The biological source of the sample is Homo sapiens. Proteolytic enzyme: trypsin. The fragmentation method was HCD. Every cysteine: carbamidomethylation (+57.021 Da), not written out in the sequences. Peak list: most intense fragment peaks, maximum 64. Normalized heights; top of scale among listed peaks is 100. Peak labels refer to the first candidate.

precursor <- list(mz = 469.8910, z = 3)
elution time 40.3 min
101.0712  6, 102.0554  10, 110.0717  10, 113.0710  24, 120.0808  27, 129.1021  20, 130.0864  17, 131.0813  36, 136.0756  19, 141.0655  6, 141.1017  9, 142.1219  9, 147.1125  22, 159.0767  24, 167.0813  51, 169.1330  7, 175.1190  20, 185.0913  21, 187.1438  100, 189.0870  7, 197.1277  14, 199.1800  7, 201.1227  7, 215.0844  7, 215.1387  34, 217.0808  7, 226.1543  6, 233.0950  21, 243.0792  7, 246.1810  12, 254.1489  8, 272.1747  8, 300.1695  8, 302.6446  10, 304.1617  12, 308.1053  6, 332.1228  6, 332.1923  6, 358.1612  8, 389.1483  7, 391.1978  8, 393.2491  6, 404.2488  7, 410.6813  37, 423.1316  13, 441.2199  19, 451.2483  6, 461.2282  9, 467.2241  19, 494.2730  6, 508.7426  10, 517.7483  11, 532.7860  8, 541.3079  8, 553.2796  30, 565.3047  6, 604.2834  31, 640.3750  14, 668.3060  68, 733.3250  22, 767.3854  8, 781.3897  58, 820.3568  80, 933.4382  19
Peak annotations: {"175.1190": "y1", "304.1617": "y2", "441.2199": "y3", "604.2834": "y4", "302.6446": "y4++", "733.3250": "y5", "820.3568": "y6", "410.6813": "y6++", "933.4382": "y7", "467.2241": "y7++", "517.7483": "y8++", "358.1612": "y5-H2O++", "508.7426": "y8-H2O++", "243.0792": "b2-H2O", "102.0554": "a1", "233.0950": "a2", "110.0717": "immonium H", "136.0756": "immonium Y"}
Best candidate: EMLTLSEYHER, very strong, 99%
PTMs: none
Chemical formula: C60H94N16O21S
Precursor mass error: +0.8 ppm
Explained intensity: 32%
Cleavages seen: 8 of 10
Source protein: Sperm-associated antigen 4 protein (SPAG4, Q9NPE6)
Location: 198-208
Protein's organism: Homo sapiens